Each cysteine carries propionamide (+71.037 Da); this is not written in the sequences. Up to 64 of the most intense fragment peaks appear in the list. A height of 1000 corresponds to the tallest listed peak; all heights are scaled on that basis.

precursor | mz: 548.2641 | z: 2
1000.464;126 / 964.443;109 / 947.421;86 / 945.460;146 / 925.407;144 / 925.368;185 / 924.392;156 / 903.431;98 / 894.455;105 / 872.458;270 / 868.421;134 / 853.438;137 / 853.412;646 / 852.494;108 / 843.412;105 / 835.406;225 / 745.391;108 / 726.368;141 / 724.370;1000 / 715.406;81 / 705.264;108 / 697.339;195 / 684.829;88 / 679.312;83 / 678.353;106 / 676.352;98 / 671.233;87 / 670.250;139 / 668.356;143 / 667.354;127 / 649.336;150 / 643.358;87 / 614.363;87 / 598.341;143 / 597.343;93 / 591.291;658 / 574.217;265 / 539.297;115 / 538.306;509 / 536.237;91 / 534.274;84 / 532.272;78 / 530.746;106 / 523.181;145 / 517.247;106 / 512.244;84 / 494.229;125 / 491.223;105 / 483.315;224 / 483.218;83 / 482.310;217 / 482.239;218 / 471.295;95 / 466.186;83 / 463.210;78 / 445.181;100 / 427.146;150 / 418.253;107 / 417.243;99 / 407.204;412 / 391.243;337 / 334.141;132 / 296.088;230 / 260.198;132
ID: NQEGEFMLK
Est. probability: 0.99
Formula: C47H74N12O16S
Theoretical neutral mass: 1094.5066 Da
Explained intensity: 33%
Bond coverage: 6 of 8
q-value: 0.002
Protein match: Tripartite motif-containing protein 2 (TRIM2, Q9C040)
Termini: one end was not made by the enzyme
Residues the ladder does not order: N1-Q2, L8-K9
Fragment annotation: y2 260.198 | int(GEF) 334.141 | y3 391.243 | y8-H2O²⁺ 482.239 | y4 538.306 | y5-H2O 649.336 | y5 667.354 | y6 724.370 | y7-H2O 835.406 | y7 853.412 | y8-NH3 964.443

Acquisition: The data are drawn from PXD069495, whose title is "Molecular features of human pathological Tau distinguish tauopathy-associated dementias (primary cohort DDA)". Sample source (organism): Homo sapiens. Digest: trypsin. The instrument used was timsTOF Pro.